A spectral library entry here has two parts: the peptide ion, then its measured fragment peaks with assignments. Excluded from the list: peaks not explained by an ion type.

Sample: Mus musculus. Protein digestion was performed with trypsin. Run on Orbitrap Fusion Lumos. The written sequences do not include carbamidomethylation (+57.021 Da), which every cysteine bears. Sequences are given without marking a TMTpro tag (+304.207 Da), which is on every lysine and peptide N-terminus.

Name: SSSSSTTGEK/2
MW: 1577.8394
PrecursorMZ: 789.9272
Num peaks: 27
305.213 73 whole tag
364.250 17 a1
392.245 62 b1
451.319 100 y1
479.278 34 b2
538.314 13 a3
566.309 42 b3
580.362 26 y2
625.345 19 a4
635.333 9 b4-H2O
637.382 72 y3
653.341 44 b4
712.380 10 a5
722.363 21 b5-H2O
738.430 56 y4
740.373 48 b5
813.425 20 a6
823.409 21 b6-H2O
839.478 27 y5
841.420 36 b6
924.457 23 b7-H2O
926.508 30 y6
942.469 13 b7
981.479 12 b8-H2O
1013.542 18 y7
1128.529 44 b9
1187.604 15 y9
Probability: 99%

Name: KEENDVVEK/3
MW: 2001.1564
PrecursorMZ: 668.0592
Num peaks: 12
305.214 48 whole tag
451.319 52 y1
562.351 7 y2-H2O
580.361 28 y2
679.429 26 y3
711.907 6 b7 2+
778.497 19 y4
1007.566 7 y6
1224.669 100 b5
1265.659 7 y8
1323.737 22 b6
1551.848 6 b8
Probability: 99%

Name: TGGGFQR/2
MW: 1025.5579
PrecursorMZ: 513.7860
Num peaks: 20
112.087 12 imm. R-NH3
120.080 54 imm. F
157.108 6 y1-H2O
158.092 24 y1-NH3
175.119 100 y1
286.150 26 y2-NH3
303.177 8 y2
305.214 41 whole tag
319.139 8 int GGGF
406.261 12 b1
433.219 9 y3-NH3
463.283 8 b2
520.304 20 b3
549.331 8 a4
564.288 6 y5
577.325 66 b4
604.283 15 y6-NH3
621.309 16 y6
696.398 28 a5
724.393 23 b5
Probability: 99%

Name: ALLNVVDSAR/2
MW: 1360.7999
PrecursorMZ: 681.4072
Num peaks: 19
158.092 18 y1-NH3
175.118 67 y1
246.155 8 y2
305.214 56 whole tag
333.187 100 y3
341.217 6 int LLN
348.256 13 a1
376.251 41 b1
448.214 10 y4
489.335 25 b2
547.282 6 y5
602.418 14 b3
716.461 37 b4
743.367 11 y7-NH3
760.394 7 y7
815.530 13 b5
873.477 11 y8
986.561 13 y9
1361.807 78 parent
Probability: 99%

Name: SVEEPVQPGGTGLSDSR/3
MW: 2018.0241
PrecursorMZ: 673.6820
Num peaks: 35
155.081 5 int PG
158.092 4 y1-NH3
169.133 16 int PV-CO
175.118 7 y1
197.128 7 int PV
212.102 4 int PGG
262.150 54 y2
305.214 14 whole tag
325.186 8 int PVQ
392.245 17 b1
463.319 5 a2
464.209 5 y4
473.304 4 b2-H2O
473.731 3 y10 2+
491.314 24 b2
577.292 3 y5
592.361 5 a3
620.356 40 b3
634.314 11 y6
721.403 16 a4
731.388 6 b4-H2O
735.362 4 y7
749.398 100 b4
792.383 9 y8
846.450 10 b5
849.403 27 y9
917.523 6 a6
928.446 7 y10-H2O
929.434 3 y10-NH3
945.517 16 b6
946.456 83 y10
1056.504 8 y11-H2O
1057.489 11 y11-NH3
1074.514 5 y11
1173.589 4 y12
Probability: 99%